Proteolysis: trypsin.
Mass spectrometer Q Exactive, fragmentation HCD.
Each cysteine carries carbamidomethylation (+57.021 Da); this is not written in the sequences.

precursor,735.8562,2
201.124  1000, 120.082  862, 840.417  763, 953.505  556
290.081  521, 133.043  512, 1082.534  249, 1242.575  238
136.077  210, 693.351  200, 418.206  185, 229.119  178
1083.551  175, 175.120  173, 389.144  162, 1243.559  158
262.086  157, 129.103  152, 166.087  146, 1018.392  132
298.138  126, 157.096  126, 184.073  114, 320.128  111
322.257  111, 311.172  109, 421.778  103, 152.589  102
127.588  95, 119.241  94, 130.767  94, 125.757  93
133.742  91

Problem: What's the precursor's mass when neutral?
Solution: 1469.698 Da, the result of (m/z minus 1.00728) times 2.

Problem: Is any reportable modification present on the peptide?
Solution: Modifications to report: none.

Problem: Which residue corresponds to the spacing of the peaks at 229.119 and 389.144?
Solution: For a gap of 160.025, the match is cysteine (C) with carbamidomethylation, with residue mass 160.031.

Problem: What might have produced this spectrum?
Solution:
  DICELFEEFLR (very strong)

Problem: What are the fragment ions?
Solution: 120.08 [F immonium]; 133.04 [C(cam) immonium]; 175.12 [y(1)]; 201.12 [a(2)]; 229.12 [b(2)]; 262.09 [internal-CE-CO]; 290.08 [internal-CE]; 389.14 [b(3)]; 693.35 [y(5)]; 840.42 [y(6)]; 953.51 [y(7)]; 1018.39 [b(8)-H2O]; 1082.53 [y(8)]; 1242.58 [y(9)]